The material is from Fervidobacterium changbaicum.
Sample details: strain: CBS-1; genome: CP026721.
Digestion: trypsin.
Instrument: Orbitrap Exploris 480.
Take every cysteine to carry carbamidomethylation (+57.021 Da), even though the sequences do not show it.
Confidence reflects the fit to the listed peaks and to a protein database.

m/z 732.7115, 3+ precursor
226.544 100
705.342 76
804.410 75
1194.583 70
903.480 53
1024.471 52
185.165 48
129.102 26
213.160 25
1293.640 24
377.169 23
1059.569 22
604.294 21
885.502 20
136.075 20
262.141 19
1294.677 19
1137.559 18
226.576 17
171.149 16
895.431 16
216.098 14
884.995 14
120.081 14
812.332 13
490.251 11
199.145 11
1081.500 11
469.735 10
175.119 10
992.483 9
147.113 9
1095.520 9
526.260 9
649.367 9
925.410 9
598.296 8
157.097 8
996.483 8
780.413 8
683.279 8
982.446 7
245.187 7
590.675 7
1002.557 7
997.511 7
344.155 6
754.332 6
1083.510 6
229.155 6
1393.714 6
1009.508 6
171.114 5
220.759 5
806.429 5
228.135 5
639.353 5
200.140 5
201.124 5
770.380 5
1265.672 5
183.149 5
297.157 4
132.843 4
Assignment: VLLDAHMDEIGVVVTNIDDK (confidence 99%)
Mods: none; Formula: C95H158N24O33S; Monoisotopic mass: 2195.1144 Da; Share of listed intensity explained: 64%; Backbone bonds with an ion: 15 of 19; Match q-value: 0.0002; Source protein: M42 family peptidase (CBS1_07220, A0AAE5XCM4); Taxon: Fervidobacterium changbaicum; Observed mass: 2195.113 Da; Order not fixed by the main ion series: V1-L2, L3-H6
Labelled peaks:
705.342  y6+
804.410  y7+
1194.583  b11+
903.480  y8+
1024.471  b9+
185.165  a2+
129.102  y1-H2O+
213.160  b2+
1293.640  b12+
377.169  y3+
1059.569  y10+
604.294  y5+
262.141  y2+
1137.559  b10+
171.149  int. VV-CO
895.431  b8+
216.098  int. TN
490.251  y4+
199.145  int. VV
992.483  y18++
147.113  y1+
649.367  b6+
157.097  int. GV
996.483  a9+
780.413  b7+
1002.557  y9+
171.114  int. IG
228.135  int. NI
200.140  int. NI-CO
201.124  int. VT